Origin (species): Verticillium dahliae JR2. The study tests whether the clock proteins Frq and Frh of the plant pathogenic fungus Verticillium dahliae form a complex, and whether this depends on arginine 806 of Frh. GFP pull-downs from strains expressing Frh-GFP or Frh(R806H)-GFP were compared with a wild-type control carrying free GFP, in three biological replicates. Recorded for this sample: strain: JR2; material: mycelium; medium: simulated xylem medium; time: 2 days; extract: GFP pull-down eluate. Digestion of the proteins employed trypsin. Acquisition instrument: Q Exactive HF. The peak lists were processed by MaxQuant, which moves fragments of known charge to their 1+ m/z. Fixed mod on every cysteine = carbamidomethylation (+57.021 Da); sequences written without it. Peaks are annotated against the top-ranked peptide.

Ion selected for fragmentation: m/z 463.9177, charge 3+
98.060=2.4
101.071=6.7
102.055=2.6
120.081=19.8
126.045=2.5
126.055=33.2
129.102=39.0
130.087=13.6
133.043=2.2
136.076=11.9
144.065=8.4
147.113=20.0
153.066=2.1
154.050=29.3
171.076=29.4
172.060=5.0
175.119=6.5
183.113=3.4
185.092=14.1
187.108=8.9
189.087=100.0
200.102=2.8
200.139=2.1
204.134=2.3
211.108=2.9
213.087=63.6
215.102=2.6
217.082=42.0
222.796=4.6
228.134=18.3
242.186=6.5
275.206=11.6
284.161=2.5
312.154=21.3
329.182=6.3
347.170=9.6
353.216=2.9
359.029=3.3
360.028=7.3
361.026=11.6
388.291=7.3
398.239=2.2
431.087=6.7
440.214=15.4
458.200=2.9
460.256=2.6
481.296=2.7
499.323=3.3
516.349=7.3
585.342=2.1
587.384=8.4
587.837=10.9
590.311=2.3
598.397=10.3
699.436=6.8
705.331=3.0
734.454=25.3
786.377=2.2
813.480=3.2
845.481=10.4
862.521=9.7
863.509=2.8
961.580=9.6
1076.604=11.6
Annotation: {"y1 +K": 147.113, "y2 +K": 275.206, "y3 +L": 388.291, "y4 +Q": 516.349, "y5 +A": 587.384, "y6 +F": 734.454, "y7 +Q": 862.521, "y8 +V": 961.580, "y8++": 481.296, "y9 +D": 1076.604, "b2 +SE": 217.082, "y1-H2O": 129.102, "y1-NH3": 130.087, "y4-NH3": 499.323, "y7-NH3": 845.481, "a2": 189.087, "int PD-CO": 185.092, "int DV-CO": 187.108, "int AQ": 200.102, "int VQ-CO": 200.139, "int PD": 213.087, "int DV": 215.102, "int VQ": 228.134, "int LK": 242.186, "int PDV": 312.154, "int QFA": 347.170, "int PDVQ": 440.214, "int FAQL": 460.256, "imm(Q)": 101.071, "imm(E)": 102.055, "imm(F)": 120.081}
Proposed peptide: SEPDVQFAQLKK
Match confidence: 99%
PTMs: none; Chemical formula: C62H100N16O20; Monoisotopic mass: 1388.7300 Da; Order not fixed by the main ion series: S1-E2